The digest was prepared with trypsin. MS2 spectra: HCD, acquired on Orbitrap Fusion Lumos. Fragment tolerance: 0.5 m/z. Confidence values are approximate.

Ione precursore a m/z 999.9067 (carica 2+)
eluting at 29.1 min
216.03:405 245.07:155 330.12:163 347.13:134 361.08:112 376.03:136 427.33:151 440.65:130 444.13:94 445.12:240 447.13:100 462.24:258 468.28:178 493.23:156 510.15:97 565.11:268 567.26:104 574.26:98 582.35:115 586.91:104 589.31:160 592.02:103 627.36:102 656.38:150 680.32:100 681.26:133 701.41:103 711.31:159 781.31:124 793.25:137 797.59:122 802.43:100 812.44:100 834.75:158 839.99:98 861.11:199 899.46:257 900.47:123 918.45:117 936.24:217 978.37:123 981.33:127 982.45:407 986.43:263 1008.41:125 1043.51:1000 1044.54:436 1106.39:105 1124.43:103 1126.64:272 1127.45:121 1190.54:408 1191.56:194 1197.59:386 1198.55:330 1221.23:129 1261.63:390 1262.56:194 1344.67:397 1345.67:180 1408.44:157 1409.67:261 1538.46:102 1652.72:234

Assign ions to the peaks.
468.28: y4, 582.35: y5 +N, 711.31: y6 +E, 812.44: y7 +T, 899.46: y8 +S, 986.43: y9 +S, 1043.51: y10 +G, 1190.54: y11 +M(ox), 1261.63: y12 +A, 1652.72: y15 +DEF, 216.03: b2 +TN, 347.13: b3 +M, 462.24: b4 +D, 586.91: y11-H2O²⁺, 330.12: b3-NH3, 444.13: b4-H2O, 445.12: b4-NH3, 574.26: b5-NH3, 781.31: a7, 900.47: y8 M+1, 1044.54: y10 M+1, 1191.56: y11 M+1, 1262.56: y12 M+1

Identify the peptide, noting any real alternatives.
#1 TNMDEFAM(ox)GSSTENSAYK, firm

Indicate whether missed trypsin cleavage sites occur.
The peptide contains none.

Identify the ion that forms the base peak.
The ion at m/z 1043.51 is y10, corresponding to the last 10 residues (GSSTENSAYK), charge 1+.

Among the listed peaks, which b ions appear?
b2, b3 and b4.

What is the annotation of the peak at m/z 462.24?
The signal at m/z 462.24 corresponds to b4, namely the first 4 residues (TNMD), charge 1+.